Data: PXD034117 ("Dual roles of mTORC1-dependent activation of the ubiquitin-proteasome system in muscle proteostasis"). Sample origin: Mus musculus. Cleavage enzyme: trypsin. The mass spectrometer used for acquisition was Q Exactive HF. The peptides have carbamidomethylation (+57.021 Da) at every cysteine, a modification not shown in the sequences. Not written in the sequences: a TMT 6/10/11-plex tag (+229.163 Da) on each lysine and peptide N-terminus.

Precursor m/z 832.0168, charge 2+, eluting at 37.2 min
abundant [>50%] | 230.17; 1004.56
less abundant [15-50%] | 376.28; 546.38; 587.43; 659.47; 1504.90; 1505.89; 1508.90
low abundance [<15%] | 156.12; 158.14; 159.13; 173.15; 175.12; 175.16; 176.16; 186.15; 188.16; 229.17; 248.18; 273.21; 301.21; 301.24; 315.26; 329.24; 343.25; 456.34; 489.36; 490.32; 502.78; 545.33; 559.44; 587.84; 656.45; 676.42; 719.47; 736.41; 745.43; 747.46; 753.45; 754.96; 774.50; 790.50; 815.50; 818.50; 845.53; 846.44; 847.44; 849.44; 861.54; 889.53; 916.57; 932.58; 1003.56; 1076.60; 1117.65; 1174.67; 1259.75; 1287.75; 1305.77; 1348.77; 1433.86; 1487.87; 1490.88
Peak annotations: intact tag at 230.17, y_1 at 376.28, y_2 at 489.36, b_5++ at 502.78, y_3 at 546.38, a_1 at 559.44, b_1 at 587.43, b_7++ at 587.84, y_4 at 659.47, a_2 at 719.47, b_2 at 747.46, y_5 at 774.50, a_3 at 790.50, b_3 at 818.50, y_6 at 845.53, a_4 at 861.54, b_4 at 889.53, y_7 at 916.57, b_5 at 1004.56, y_8 at 1076.60, b_6 at 1117.65, b_7 at 1174.67, a_8 at 1259.75, b_8 at 1287.75
Rank 1: KCAADLGLK - 0.99
Modifications: only the fixed ones
Monoisotopic mass: 1662.0107 Da
Error: +5.0 ppm
Share of listed intensity explained: 63%
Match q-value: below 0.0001
Order taken from the database: none